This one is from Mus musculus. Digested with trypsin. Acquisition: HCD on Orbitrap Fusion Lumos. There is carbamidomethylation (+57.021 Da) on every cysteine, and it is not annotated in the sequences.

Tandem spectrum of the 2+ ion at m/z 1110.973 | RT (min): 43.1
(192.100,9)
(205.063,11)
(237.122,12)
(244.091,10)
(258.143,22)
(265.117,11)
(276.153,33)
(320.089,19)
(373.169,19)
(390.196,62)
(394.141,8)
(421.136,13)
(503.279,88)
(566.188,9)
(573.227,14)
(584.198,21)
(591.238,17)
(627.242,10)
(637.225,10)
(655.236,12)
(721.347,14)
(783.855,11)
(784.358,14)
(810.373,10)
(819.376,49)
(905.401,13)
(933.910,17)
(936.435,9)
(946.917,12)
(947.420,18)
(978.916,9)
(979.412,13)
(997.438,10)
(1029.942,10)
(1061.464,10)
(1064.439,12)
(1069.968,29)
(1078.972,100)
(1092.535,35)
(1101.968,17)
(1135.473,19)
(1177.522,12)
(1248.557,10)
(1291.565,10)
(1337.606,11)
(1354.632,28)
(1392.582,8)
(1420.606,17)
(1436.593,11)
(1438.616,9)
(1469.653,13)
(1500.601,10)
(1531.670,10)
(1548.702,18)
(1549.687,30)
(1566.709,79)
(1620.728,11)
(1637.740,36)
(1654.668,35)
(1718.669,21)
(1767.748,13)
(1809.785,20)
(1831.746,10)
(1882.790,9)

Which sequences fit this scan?
YTM[Oxidation]GDAPDFDRSQW[Dioxidation]LNEK, probability 0.90

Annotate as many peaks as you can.
1078.97 parent-CH4SO++; 503.28 y4; 1566.71 y12; 390.20 y3; 819.38 y13++; 1637.74 y13; 1654.67 b14-CH4SO; 1092.54 y8; 276.15 y2; 1549.69 y12-NH3; 1354.63 y10; 258.14 y2-H2O; 584.20 b5; 1718.67 b14; 1809.79 y15; 373.17 y3-NH3; 320.09 int M[Oxidation]GD; 947.42 y16-CH4SO++ M+1; 1548.70 y12-H2O; 591.24 b6-CH4SO; 1101.97 parent-H2O++; 784.36 y12++ M+1; 721.35 y5; 1767.75 b15-CH4SO; 421.14 int TM[Oxidation]GD; 905.40 y15++; 979.41 y16++ M+1; 1469.65 y11; 655.24 b6; 946.92 y16-CH4SO++; 237.12 a2; 1436.59 b13-CH4SO; 1620.73 y13-NH3; 1337.61 y10-NH3; 265.12 b2; 205.06 int M[Oxidation]G; 783.86 y12++; 810.37 y13-H2O++; 1500.60 b13; 637.23 b6-H2O; 244.09 int NE; 627.24 a6; 1831.75 b15; 566.19 b5-H2O; 936.44 y7; 978.92 y16++; 394.14 b3-H2O

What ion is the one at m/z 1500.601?
Identity of m/z 1500.601: b13 - the first 13 residues (YTMGDAPDFDRSQ), charge 1+.

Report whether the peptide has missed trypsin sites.
Missed cleavage count: 1; located after R11.